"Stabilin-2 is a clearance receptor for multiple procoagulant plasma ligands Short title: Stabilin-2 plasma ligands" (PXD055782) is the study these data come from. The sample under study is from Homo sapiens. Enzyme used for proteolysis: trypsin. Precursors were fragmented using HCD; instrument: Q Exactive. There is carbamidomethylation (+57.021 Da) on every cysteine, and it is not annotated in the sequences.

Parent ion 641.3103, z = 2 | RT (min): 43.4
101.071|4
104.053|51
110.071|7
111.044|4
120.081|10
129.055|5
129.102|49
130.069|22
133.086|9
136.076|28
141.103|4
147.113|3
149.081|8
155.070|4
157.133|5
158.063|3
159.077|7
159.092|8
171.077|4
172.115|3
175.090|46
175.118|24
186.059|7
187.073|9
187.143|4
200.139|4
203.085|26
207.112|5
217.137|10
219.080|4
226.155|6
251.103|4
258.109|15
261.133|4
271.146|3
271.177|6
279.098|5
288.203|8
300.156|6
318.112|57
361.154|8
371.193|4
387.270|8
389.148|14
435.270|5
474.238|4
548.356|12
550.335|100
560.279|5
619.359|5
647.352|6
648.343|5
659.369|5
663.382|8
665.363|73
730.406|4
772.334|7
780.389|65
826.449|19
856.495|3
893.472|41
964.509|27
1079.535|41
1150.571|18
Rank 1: MADALDN[Deamidated]YVIR 0.99
Modifications: deamidation on N7 | Formula: C55H88N14O19S | Monoisotopic mass: 1280.6071 Da | Mass error: -0.8 ppm | Matched intensity: 70% | Cleavages seen: 10 of 10 | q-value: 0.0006 | Protein match: Propionyl-CoA carboxylase alpha chain, mitochondrial (PCCA, P05165) | Location: 466-476 | Precursor neutral mass: 1280.606 Da | Order not shown by the fragments: none
Marked peaks: 175.12 (y1 +R), 288.20 (y2 +I), 387.27 (y3 +V), 550.34 (y4 +Y), 665.36 (y5 +N[Deamidated]), 780.39 (y6 +D), 893.47 (y7 +L), 964.51 (y8 +A), 1079.54 (y9 +D), 1150.57 (y10 +A), 203.09 (b2 +MA), 318.11 (b3 +D), 389.15 (b4 +A), 271.18 (y2-NH3), 175.09 (a2), 361.15 (a4), 159.08 (internal AD-CO), 187.07 (internal AD), 251.10 (internal N[Deamidated]Y-CO), 258.11 (internal ADA), 279.10 (internal N[Deamidated]Y), 300.16 (internal DAL), 371.19 (internal ADAL), 104.05 (immonium M), 136.08 (immonium Y)